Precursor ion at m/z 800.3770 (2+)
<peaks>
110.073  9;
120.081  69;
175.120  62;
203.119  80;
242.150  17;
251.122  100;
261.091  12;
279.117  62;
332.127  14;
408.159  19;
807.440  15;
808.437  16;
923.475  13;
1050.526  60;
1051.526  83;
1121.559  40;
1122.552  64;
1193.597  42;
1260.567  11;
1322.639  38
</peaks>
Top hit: FMEAAGADFDELKR
P(correct): 90%
Mods: none
Formula: C70H106N18O23S
Calculated mass: 1598.7399 Da
Explained intensity: 57%
Stretches of unproven order: F1-M2, G6-D8, F9-K13
Annotation: a2+ = 251.122, immonium F = 120.081, y1+ = 175.120, b2+ = 279.117, y9+ = 1050.526, y10+ = 1121.559, b3+ = 408.159, y6+ 13C = 808.437, y6+ = 807.440, MEA internal = 332.127, ME internal = 261.091

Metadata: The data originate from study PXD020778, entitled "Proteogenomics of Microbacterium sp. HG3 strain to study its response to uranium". Sampled organism(s): Microbacterium sp. Digestion enzyme: trypsin. Instrument = Q Exactive HF.